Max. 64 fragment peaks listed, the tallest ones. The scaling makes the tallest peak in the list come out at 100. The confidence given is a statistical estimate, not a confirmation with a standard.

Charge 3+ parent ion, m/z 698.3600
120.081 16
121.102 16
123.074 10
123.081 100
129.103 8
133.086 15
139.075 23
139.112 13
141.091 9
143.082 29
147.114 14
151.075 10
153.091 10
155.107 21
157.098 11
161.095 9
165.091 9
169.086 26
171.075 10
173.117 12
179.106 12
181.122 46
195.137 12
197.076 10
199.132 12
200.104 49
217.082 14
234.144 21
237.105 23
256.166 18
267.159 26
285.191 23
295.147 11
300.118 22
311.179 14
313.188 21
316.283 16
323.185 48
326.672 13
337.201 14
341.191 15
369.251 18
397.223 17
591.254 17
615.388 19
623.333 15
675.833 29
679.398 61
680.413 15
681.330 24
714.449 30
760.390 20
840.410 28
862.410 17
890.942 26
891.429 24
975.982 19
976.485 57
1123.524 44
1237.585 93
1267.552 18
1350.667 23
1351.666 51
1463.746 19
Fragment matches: 147.114: y1, 234.144: y2, 623.333: y5, 760.390: y6, 1123.524: y9, 1237.585: y10, 1350.667: y11, 675.833: y11++, 1463.746: y12, 840.410: y14++, 890.942: y15++, 975.982: y17++, 143.082: b1, 200.104: b2, 313.188: b3, 129.103: y1-H2O, 285.191: a3, 120.081: imm(F)
Plausible peptides:
1) [Carbamyl]-VGLTSEILNSFEHEFLSK | very high
Mods: carbamylation on the N-terminus
Formula: C94H145N23O31
Calculated mass: 2092.0477 Da
Backbone bonds with an ion: 12 of 17

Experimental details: Taxon: Homo sapiens. Recorded for this sample: run type: fraction series; strain: HEK293; material: cells; fraction: 06. The peptides come from proteins digested with trypsin. Tandem mass spectra were obtained by HCD.